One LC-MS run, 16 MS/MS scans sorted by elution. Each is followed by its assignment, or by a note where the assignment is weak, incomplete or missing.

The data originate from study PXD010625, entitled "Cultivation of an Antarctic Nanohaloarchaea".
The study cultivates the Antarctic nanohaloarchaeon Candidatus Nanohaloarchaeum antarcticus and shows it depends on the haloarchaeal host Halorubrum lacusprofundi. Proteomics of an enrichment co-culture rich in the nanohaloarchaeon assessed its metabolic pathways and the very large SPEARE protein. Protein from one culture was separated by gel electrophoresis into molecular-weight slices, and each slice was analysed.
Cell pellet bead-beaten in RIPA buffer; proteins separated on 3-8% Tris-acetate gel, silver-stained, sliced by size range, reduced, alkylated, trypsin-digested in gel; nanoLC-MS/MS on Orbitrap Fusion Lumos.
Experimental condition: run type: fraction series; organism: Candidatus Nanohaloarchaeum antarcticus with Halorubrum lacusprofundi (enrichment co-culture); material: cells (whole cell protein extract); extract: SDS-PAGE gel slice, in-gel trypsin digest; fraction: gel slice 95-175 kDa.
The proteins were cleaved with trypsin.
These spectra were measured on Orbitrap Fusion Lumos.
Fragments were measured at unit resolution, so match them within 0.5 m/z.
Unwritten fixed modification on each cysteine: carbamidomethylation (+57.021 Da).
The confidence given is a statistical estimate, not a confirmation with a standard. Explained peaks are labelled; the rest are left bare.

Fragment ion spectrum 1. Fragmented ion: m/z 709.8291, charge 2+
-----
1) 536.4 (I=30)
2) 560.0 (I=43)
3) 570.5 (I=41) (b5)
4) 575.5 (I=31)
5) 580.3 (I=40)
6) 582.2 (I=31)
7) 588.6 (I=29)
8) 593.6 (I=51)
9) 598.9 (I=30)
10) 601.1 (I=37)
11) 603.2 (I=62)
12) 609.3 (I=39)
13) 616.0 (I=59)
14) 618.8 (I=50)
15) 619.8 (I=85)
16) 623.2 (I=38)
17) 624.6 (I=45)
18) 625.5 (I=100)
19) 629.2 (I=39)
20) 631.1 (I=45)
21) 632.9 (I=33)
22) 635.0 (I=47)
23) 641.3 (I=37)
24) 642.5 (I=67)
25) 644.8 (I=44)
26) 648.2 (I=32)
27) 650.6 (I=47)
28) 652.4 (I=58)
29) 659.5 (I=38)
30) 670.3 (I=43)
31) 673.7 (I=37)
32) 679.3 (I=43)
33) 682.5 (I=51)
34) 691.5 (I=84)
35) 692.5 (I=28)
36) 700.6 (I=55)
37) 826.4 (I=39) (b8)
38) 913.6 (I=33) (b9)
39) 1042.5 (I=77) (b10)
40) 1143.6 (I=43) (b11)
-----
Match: RSPTQAGQSETQE
How sure: 0.85
Mods: none
Intensity explained: 13%
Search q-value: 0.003

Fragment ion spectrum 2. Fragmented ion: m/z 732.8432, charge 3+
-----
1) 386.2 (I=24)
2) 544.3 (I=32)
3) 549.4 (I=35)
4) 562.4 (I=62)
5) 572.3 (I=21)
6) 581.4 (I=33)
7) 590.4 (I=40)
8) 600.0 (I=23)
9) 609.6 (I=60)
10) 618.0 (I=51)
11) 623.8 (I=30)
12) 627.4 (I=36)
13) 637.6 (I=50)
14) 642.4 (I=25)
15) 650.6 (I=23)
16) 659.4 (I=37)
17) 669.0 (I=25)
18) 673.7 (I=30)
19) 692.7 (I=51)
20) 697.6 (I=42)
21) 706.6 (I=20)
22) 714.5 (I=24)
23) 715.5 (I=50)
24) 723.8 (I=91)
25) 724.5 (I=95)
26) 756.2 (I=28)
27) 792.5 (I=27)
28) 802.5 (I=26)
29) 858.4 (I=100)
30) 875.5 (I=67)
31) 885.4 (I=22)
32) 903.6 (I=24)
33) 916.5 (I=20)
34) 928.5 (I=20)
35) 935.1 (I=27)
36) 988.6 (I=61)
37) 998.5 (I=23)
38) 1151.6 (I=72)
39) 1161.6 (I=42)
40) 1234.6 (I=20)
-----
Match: no peptide assigned

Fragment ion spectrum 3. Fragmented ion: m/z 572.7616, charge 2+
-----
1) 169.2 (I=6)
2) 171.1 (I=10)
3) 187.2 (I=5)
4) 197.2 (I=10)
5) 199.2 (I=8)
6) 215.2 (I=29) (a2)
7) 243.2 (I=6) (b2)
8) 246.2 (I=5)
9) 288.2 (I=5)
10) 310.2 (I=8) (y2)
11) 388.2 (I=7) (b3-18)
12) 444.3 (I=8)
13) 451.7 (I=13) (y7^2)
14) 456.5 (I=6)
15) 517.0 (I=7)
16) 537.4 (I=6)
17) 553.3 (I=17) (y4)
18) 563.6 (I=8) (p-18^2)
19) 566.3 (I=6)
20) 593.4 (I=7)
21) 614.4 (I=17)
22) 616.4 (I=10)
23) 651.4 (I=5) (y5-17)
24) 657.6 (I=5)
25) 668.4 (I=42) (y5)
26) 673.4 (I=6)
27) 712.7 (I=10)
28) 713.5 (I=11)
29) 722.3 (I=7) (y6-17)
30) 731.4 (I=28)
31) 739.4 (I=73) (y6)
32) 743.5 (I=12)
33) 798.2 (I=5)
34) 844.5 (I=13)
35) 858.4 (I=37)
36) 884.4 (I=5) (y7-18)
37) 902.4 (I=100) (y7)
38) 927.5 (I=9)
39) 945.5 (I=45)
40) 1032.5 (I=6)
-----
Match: EIYADNEYK
How sure: 0.95
Mods: none
Intensity explained: 51%
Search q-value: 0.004

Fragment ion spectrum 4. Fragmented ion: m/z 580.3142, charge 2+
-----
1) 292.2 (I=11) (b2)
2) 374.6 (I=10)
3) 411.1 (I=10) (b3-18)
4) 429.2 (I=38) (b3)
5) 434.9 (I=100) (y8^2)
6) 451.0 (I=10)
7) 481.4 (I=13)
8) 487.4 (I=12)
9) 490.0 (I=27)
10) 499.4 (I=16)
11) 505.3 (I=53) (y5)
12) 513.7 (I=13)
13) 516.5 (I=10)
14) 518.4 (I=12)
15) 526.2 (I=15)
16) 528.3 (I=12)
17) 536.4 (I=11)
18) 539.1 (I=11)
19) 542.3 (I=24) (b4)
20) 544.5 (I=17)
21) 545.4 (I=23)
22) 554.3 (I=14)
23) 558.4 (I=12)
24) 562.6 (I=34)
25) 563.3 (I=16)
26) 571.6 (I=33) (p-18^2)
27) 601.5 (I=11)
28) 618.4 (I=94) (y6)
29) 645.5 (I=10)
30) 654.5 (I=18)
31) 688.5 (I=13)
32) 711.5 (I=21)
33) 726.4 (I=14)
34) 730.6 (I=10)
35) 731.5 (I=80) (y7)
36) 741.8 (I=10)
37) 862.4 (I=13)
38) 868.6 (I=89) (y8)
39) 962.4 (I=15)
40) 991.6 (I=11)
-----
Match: YQHLIGSSVR
How sure: 0.90
Mods: none
Intensity explained: 55%
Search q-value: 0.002

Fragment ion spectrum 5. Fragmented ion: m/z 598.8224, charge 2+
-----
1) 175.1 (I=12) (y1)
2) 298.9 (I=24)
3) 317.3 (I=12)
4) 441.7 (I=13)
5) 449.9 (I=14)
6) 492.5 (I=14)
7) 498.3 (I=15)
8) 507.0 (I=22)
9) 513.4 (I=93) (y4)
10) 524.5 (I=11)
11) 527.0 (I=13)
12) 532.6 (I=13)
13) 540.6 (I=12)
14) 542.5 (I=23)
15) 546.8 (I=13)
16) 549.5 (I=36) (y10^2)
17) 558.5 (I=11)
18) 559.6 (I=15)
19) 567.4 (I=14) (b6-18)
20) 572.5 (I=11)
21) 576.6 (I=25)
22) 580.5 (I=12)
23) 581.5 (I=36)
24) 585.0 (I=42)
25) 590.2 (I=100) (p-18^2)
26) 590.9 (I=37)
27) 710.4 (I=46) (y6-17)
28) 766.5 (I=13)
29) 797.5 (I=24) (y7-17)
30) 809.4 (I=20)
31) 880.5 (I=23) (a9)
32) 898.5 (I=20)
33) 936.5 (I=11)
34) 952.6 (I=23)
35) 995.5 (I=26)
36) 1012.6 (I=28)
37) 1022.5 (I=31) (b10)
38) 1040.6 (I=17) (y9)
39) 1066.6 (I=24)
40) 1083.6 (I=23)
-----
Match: VGLISDVHSNR
How sure: 0.40

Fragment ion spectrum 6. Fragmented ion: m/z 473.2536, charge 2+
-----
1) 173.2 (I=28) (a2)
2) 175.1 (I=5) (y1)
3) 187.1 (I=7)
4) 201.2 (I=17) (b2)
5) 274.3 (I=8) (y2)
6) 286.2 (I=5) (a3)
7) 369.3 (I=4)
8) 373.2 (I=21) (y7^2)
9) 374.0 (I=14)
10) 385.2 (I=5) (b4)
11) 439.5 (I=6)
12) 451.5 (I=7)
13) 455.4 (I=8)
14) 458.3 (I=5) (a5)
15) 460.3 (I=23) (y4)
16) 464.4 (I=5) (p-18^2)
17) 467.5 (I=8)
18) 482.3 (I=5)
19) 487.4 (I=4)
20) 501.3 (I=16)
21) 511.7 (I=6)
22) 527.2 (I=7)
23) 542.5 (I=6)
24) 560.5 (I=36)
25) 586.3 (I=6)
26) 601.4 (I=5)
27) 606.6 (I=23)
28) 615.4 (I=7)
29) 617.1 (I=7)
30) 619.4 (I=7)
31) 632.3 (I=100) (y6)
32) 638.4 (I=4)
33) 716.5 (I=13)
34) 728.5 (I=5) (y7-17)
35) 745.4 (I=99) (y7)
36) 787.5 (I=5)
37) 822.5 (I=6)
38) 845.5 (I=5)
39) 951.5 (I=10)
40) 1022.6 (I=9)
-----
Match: AELATEGVR
How sure: 0.95
Mods: none
Intensity explained: 58%
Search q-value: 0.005

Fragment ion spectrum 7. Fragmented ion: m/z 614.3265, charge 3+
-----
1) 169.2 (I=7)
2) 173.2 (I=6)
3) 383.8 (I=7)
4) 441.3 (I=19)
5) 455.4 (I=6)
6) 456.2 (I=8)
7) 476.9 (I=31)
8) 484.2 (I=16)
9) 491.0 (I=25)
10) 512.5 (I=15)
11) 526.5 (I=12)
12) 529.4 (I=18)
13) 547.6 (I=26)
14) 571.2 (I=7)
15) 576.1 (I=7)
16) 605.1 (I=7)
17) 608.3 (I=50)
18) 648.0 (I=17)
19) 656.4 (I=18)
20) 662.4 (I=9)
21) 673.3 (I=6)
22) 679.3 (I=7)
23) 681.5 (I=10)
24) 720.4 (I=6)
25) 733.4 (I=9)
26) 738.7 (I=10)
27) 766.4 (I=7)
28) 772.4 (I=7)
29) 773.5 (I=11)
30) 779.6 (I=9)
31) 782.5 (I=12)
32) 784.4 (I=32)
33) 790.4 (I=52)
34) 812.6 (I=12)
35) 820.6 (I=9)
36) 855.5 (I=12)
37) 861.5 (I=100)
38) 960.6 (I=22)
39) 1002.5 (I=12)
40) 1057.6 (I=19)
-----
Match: unknown

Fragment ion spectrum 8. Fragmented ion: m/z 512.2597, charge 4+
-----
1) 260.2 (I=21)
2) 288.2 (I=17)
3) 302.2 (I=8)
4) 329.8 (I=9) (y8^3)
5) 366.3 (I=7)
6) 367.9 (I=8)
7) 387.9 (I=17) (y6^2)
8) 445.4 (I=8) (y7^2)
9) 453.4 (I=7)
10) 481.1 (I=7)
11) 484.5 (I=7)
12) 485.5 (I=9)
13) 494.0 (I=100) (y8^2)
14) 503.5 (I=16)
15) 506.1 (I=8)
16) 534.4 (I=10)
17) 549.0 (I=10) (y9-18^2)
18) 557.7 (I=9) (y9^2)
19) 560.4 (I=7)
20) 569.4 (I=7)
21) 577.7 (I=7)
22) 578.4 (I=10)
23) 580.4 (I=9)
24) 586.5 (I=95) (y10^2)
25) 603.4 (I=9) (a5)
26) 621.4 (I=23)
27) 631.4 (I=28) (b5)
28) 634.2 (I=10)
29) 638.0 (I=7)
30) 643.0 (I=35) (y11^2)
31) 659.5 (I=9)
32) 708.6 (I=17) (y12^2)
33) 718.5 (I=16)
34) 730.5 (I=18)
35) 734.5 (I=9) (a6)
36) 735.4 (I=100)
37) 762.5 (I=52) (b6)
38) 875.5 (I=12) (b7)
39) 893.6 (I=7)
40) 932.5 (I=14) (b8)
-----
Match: FDRLVMIGQPDQEGRER
How sure: 0.90
Mods: none
Intensity explained: 54%
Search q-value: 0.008

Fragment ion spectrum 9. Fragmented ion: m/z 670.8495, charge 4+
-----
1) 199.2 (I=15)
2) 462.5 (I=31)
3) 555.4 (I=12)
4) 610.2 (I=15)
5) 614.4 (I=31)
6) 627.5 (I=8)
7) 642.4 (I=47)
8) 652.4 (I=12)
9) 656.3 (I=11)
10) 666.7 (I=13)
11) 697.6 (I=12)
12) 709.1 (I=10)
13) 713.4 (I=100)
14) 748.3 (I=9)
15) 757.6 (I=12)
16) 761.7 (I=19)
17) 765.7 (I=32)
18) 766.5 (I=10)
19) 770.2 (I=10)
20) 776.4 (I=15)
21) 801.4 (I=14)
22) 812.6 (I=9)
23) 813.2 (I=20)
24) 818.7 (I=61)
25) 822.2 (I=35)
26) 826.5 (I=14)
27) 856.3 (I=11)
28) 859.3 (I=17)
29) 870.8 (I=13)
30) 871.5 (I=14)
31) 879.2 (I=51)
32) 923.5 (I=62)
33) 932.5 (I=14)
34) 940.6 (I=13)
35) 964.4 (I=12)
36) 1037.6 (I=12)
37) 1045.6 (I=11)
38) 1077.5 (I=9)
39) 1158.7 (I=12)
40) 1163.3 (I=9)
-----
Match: no reliable match

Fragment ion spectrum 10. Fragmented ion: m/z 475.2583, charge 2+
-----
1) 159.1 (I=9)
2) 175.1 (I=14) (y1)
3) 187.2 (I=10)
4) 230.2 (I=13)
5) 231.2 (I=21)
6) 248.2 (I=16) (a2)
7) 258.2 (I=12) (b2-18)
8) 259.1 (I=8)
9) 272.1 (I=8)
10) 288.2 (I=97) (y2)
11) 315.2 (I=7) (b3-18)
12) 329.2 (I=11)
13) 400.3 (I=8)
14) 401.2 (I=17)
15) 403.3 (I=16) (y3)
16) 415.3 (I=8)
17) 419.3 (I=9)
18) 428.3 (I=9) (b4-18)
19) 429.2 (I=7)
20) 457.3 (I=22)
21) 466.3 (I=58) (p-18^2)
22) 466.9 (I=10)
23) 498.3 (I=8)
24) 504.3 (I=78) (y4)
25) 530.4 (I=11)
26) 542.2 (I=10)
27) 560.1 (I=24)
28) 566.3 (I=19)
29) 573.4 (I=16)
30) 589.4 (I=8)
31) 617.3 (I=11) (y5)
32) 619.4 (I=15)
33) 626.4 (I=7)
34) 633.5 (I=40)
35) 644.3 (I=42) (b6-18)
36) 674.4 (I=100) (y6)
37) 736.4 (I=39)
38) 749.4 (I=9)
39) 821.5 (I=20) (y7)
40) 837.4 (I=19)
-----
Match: QFGITDIR
How sure: 0.99
Mods: none
Intensity explained: 55%
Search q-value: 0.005

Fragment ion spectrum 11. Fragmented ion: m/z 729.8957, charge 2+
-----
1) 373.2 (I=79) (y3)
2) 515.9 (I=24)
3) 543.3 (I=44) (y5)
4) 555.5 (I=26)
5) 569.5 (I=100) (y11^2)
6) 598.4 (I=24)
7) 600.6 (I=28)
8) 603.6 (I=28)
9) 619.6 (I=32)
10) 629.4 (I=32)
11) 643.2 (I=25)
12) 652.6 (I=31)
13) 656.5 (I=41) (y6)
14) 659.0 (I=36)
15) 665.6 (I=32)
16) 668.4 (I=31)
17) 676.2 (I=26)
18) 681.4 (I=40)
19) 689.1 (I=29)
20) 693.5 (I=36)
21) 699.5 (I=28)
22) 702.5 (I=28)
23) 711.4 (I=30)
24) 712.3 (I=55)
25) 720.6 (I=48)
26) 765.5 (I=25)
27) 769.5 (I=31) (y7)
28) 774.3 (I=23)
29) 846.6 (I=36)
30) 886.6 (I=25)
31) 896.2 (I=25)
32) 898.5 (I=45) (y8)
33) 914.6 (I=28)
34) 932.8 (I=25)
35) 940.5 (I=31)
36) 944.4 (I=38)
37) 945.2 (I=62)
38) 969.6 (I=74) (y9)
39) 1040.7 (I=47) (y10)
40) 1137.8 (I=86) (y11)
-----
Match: GYTPAAEILGIPEK
How sure: 0.99
Mods: none
Intensity explained: 36%
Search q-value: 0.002

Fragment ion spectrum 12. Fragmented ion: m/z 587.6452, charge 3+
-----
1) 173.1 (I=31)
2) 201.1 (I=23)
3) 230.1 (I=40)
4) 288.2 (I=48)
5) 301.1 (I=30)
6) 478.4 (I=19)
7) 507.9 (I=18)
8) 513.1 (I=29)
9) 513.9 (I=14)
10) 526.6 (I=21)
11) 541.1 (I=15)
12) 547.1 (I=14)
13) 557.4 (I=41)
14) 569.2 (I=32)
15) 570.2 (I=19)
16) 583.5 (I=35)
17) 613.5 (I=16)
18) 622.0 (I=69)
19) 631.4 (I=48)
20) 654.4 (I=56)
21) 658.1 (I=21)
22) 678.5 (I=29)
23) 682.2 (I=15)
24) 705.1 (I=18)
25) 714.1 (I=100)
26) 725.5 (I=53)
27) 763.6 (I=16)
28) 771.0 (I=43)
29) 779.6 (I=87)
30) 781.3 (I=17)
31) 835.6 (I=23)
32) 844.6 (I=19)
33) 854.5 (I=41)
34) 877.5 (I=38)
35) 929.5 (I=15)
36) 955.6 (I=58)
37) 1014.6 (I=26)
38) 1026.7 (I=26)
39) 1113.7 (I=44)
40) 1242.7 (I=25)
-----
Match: no reliable match

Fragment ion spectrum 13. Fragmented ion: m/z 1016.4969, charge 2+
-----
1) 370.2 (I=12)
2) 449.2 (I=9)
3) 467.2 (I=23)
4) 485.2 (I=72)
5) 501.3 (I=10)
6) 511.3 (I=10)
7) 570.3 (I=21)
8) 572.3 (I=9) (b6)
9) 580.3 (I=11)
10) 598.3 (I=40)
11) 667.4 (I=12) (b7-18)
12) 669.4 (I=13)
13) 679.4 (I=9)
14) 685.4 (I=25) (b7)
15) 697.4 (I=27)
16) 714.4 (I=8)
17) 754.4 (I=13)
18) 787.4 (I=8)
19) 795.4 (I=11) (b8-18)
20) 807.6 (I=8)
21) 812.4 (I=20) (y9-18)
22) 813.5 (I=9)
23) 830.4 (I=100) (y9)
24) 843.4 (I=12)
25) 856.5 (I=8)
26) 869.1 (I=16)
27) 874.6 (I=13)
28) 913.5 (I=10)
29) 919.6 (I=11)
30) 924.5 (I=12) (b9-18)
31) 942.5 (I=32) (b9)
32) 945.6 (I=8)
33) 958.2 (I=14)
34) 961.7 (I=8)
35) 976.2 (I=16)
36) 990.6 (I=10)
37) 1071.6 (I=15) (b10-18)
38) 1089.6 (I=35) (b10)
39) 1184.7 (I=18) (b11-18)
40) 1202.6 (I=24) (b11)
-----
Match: VASADQLQEFIPAGGSDIVD
How sure: 0.90
Mods: none
Intensity explained: 42%
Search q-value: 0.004

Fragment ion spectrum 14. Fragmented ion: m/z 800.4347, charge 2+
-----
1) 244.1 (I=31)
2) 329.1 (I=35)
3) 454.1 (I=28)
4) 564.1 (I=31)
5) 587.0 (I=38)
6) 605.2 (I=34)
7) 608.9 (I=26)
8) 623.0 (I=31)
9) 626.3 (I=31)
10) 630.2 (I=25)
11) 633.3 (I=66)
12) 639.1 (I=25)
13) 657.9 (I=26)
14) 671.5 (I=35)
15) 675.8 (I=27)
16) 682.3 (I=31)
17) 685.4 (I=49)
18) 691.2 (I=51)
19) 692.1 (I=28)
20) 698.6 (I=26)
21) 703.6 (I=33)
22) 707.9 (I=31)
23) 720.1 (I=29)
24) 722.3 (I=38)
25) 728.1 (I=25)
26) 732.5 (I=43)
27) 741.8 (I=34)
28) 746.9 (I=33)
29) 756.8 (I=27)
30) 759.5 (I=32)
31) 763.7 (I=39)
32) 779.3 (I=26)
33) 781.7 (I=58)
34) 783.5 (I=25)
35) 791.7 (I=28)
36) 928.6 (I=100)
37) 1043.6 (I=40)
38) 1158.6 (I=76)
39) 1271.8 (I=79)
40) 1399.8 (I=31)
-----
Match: unassigned

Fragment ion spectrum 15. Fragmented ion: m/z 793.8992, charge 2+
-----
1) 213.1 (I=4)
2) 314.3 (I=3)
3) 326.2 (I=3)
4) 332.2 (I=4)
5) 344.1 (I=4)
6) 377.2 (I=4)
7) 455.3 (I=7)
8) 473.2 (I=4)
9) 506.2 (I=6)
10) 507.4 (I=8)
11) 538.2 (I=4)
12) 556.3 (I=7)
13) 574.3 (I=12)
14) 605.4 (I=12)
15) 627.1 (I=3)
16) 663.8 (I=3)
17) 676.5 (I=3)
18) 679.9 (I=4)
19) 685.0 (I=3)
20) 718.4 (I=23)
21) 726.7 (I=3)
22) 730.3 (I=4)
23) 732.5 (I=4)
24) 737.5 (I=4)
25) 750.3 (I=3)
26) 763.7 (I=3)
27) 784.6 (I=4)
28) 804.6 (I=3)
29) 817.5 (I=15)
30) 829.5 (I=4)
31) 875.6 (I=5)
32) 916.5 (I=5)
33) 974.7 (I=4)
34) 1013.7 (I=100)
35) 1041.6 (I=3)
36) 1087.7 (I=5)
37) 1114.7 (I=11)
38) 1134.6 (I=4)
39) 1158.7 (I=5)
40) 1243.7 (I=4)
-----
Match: unidentified

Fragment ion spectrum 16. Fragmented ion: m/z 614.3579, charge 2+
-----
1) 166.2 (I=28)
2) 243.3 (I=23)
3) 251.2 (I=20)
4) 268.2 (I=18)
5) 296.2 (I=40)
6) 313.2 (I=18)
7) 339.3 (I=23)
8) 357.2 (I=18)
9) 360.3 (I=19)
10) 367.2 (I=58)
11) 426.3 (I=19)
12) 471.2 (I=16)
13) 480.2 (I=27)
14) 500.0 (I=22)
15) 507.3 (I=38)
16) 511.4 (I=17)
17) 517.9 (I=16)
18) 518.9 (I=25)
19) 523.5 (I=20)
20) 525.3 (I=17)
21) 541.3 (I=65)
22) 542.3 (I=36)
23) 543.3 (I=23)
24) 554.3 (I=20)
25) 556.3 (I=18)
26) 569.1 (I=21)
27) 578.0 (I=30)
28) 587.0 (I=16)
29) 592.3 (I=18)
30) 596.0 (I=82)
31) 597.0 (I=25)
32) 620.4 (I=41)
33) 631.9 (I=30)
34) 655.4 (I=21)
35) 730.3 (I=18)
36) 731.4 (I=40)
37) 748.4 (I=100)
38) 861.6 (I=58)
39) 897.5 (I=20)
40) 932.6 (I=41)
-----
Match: not identified